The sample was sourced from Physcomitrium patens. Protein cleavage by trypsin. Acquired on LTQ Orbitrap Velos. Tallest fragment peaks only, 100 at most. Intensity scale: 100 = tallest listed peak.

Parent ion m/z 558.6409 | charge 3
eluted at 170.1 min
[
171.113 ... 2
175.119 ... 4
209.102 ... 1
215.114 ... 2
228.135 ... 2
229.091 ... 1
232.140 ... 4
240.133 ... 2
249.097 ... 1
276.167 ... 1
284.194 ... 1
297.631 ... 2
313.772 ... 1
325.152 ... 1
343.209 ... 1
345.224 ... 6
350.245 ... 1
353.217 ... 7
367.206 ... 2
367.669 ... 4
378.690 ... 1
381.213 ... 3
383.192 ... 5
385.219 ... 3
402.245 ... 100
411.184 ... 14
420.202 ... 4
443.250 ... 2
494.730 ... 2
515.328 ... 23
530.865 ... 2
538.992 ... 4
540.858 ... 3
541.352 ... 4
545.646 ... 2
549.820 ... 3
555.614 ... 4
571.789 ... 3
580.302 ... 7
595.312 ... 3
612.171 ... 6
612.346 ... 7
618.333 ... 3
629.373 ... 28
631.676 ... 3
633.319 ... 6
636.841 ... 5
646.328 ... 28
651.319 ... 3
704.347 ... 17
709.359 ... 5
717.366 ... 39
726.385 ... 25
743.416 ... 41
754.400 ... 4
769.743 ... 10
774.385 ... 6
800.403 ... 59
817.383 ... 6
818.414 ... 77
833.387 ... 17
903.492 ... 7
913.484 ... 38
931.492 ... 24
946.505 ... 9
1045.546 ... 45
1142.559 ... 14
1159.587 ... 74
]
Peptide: (-17.03)-QGVIQHATINNLGIGR
Probability: 99%
Precursor error: -0.0 ppm
Share of listed intensity explained: 80%
Cleavages seen: 11 of 15
Precursor neutral mass: 1672.901 Da
Residues the ladder does not order: Q1-I4, Q5-H6
Marked peaks: y1 = 175.119; y2 = 232.140; y3 = 345.224; y4 = 402.245; y5 = 515.328; y6 = 629.373; y7 = 743.416; b4 = 381.213; b6 = 646.328; b7 = 717.366; b8 = 818.414; b9 = 931.492; b10 = 1045.546; b11 = 1159.587; b11^2+ = 580.302; b12^2+ = 636.841; y2-NH3 = 215.114; y4-NH3 = 385.219; y6-NH3 = 612.346; y7-NH3 = 726.385; b8-H2O = 800.403; b9-H2O = 913.484; b11-NH3 = 1142.559; b11-NH3^2+ = 571.789; a3 = 240.133; a4 = 353.217; a6 = 618.333; int. LG = 171.113; int. HA = 209.102; int. IN = 228.135; int. NN = 229.091